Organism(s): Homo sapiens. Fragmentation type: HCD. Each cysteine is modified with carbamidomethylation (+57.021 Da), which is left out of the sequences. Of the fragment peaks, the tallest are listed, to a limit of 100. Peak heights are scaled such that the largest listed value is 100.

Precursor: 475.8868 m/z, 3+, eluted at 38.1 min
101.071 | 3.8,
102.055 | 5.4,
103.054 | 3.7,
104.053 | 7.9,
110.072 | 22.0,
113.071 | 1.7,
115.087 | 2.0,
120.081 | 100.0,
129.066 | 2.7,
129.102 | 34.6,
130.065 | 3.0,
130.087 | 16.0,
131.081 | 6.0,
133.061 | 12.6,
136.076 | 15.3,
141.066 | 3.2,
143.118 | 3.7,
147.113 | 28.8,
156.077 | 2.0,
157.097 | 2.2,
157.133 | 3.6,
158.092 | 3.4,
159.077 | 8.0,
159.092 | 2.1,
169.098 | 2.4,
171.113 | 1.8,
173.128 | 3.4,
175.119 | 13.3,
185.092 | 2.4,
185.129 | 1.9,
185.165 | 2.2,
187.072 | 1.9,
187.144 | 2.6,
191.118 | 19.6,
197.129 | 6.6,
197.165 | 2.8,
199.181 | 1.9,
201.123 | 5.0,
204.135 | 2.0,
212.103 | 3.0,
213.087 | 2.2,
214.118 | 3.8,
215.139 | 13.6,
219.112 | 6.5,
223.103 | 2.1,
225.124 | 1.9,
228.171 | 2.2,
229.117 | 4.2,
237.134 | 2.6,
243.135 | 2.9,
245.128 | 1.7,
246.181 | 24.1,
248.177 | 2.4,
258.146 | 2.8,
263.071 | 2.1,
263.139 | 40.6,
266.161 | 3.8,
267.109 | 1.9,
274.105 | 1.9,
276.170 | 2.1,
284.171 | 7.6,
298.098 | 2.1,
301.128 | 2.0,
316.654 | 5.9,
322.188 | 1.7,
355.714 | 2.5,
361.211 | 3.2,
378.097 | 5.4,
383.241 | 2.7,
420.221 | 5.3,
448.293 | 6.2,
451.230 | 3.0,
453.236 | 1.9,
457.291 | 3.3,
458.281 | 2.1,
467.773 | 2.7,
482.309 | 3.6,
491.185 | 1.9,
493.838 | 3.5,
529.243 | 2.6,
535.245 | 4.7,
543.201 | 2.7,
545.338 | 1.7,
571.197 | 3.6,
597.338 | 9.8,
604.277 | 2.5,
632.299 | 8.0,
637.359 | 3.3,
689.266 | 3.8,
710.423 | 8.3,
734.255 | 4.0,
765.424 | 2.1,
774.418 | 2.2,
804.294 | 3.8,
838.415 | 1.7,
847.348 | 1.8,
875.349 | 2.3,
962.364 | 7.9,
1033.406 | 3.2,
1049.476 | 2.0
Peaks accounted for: y1 at 147.11; y2 at 246.18; y3 at 361.21; y5 at 637.36; y6 at 774.42; y8 at 1049.48; y10(2+) at 604.28; b2 at 219.11; y1-18 at 129.10; y1-17 at 130.09; y2-18 at 228.17; a2 at 191.12; int(SAD) at 274.11; int(HYID) at 529.24; imm(H) at 110.07; imm(F) at 120.08; imm(Y) at 136.08
Best candidate: FASADCHYIDVK
Confidence: 99%
Modifications: only the fixed ones | Chemical formula: C63H92N16O20S | Theoretical neutral mass: 1424.6395 Da | From protein: Phytanoyl-CoA dioxygenase, peroxisomal (PHYH, O14832) | Location: 282-293